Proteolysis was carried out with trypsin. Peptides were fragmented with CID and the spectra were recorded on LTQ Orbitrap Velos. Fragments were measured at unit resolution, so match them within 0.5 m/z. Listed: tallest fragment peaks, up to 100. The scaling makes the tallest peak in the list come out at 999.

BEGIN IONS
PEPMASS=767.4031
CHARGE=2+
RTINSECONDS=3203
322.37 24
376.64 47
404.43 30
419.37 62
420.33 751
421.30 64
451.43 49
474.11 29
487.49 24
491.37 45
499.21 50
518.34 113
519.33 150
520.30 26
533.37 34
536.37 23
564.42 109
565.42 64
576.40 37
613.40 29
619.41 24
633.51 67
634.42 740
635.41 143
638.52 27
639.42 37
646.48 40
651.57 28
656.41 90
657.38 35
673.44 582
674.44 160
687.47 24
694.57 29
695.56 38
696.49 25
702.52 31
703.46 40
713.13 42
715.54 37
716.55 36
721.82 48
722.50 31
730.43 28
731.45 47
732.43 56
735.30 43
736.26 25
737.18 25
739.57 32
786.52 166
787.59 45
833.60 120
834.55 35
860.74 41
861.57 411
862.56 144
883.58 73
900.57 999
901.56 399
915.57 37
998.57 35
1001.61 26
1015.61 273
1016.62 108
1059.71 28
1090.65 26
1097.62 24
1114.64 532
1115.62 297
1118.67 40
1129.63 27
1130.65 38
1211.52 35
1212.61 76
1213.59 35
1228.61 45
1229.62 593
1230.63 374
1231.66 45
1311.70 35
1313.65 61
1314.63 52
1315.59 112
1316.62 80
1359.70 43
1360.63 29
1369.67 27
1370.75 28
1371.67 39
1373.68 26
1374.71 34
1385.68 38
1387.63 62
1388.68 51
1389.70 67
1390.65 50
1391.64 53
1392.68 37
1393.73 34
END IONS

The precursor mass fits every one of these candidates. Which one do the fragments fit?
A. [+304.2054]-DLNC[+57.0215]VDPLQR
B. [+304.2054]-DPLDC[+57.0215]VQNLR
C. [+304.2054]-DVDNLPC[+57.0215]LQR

C fits best. Matched fragment ions of the b and y series: 7 for A, 3 for B and 13 for C.

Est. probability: 99%
Assignments: 576.40 is y4 | 673.44 is y5 +P | 786.52 is y6 +L | 900.57 is y7 +N | 1015.61 is y8 +D | 1114.64 is y9 +V | 420.33 is b1 +[+304.2054]-D | 519.33 is b2 +V | 634.42 is b3 +D | 861.57 is b5 +NL | 1118.67 is b7 +PC[+57.0215] | 1359.70 is b9 +LQ | 656.41 is y5-NH3 | 998.57 is y8-NH3 | 1097.62 is y9-NH3 | 730.43 is b4-H2O | 731.45 is b4-NH3 | 491.37 is a2 | 833.60 is a5 | 1090.65 is a7 | 421.30 is b1 13C | 520.30 is b2 13C | 635.41 is b3 13C | 657.38 is y5-NH3 13C | 674.44 is y5 13C | 787.59 is y6 13C | 862.56 is b5 13C | 901.56 is y7 13C | 1016.62 is y8 13C | 1115.62 is y9 13C | 1360.63 is b9 13C